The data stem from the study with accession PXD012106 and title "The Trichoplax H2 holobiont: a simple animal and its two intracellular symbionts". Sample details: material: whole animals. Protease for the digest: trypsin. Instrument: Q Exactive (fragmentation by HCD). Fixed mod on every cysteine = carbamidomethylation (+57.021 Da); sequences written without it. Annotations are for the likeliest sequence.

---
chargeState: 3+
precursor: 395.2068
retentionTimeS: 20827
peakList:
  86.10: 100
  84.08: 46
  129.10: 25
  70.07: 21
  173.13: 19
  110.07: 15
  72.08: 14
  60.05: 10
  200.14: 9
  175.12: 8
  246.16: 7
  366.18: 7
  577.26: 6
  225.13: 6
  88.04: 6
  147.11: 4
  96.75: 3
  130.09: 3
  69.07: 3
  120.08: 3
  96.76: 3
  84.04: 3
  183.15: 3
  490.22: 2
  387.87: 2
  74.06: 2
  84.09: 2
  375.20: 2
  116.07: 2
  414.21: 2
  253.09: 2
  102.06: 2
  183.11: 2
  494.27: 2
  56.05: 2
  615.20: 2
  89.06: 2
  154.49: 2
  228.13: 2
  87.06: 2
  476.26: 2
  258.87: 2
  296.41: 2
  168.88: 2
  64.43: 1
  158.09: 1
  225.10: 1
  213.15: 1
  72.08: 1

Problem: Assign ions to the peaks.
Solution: 86.10 is L/I immonium, 84.08 is K-NH3 immonium, 110.07 is H immonium, 60.05 is S immonium, 175.12 is y1, 246.16 is y2, 366.18 is internal LDH, 577.26 is y5, 88.04 is D immonium, 84.04 is E-H2O immonium, 490.22 is y4, 375.20 is y3, 414.21 is y7 2+, 102.06 is E immonium, 494.27 is b4, 476.26 is b4-H2O, 158.09 is y1-NH3

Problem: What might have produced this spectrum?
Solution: KLDHLSDEAR, probability 0.99

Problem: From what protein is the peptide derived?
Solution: Uncharacterized protein (TRIADDRAFT_63996, B3RYX3, Trichoplax adhaerens), residues 313 to 322.

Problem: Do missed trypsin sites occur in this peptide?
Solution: 1 in total, after K1.

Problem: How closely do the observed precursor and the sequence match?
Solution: Compared with the calculated m/z (395.2070), the error amounts to -0.6 ppm.